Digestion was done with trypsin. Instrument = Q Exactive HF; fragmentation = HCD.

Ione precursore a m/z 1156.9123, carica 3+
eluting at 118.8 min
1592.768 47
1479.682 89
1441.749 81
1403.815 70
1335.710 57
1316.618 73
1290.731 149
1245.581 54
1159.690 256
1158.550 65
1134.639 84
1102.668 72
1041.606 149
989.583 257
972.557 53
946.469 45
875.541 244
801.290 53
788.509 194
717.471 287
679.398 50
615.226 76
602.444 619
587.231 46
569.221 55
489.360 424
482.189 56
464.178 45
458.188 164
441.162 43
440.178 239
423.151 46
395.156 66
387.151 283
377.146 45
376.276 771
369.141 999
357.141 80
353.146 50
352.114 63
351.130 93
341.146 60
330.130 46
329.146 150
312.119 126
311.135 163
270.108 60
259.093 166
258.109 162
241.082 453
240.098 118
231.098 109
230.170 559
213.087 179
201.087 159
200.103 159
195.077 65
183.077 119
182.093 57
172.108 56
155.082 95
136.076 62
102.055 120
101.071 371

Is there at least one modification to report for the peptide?
Yes. Reportable: a TMT 6/10/11-plex tag on K14 and a TMT 6/10/11-plex tag on K28.

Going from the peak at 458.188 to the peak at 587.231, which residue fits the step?
Observed 129.043, residue mass 129.043, matched to glutamate (E).

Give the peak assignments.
{"376.276": "y1 +K[+229.1629]", "489.360": "y2 +L", "602.444": "y3 +L", "717.471": "y4 +D", "788.509": "y5 +A", "875.541": "y6 +S", "989.583": "y7 +N", "1102.668": "y8 +L", "1159.690": "y9 +G", "1290.731": "y10 +M", "1403.815": "y11 +L", "1041.606": "y15²⁺", "1134.639": "y17²⁺ +AD", "1335.710": "y21²⁺", "1441.749": "y23²⁺ +PD", "259.093": "b2 +EE", "387.151": "b3 +Q", "458.188": "b4 +A", "587.231": "b5 +E", "972.557": "y7-NH3", "241.082": "b2-H2O", "369.141": "b3-H2O", "440.178": "b4-H2O", "441.162": "b4-NH3", "569.221": "b5-H2O", "102.055": "a1", "231.098": "a2", "172.108": "int QA-CO", "183.077": "int AE-H2O", "200.103": "int QA", "201.087": "int AE", "213.087": "int PD", "240.098": "int EQ-H2O", "258.109": "int EQ", "270.108": "int PDG", "311.135": "int EQA-H2O", "329.146": "int EQA", "615.226": "int PDGTED", "679.398": "int K[+229.1629]SAY", "101.071": "Q immonium", "136.076": "Y immonium", "230.170": "cleaved tag"}

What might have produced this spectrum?
EEQAEPDGTEDADK[+229.1629]SAYLMGLNSADLLK[+229.1629] (0.99)